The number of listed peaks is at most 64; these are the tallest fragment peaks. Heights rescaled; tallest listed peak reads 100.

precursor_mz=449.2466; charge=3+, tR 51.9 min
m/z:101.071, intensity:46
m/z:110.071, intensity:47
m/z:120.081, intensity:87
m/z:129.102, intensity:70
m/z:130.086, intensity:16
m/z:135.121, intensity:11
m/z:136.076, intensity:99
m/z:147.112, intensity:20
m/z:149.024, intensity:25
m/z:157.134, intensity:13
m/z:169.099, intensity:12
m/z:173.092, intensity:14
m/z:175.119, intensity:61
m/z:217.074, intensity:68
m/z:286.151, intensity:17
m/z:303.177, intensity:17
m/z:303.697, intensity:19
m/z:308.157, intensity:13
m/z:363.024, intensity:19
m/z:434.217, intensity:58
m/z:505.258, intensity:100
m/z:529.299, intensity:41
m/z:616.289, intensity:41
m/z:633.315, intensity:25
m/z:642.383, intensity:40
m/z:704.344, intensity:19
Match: TAKDLLAQAMQR
Posterior probability: 0.99
Could also be: none close
Mods: none
Precursor mass error: -0.3 ppm
Bond coverage: 8 of 11
From protein: Ribonuclease Y (rny, Q8DVK7)
Location: 204-215
Species: Streptococcus mutans
Observed mass: 1344.718 Da
Residues the ladder does not order: T1-A2, K3-L5
Ions assigned: 175.119 (y1) | 303.177 (y2) | 434.217 (y3) | 505.258 (y4) | 633.315 (y5) | 173.092 (b2) | 529.299 (b5) | 642.383 (b6) | 286.151 (y2-NH3) | 616.289 (y5-NH3) | 101.071 (imm(Q))

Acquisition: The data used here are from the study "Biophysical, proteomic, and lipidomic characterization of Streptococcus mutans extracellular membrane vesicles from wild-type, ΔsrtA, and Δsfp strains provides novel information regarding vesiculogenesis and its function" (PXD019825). Organism(s): Streptococcus mutans serotype C. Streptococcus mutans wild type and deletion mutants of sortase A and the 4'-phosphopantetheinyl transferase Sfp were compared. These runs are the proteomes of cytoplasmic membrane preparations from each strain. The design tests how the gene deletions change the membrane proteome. The sample: material: cytoplasmic membrane; medium: Terleckyj defined medium; genotype: srtA deletion. Protein digestion was performed with trypsin. What were the spectra measured on? Q Exactive HF.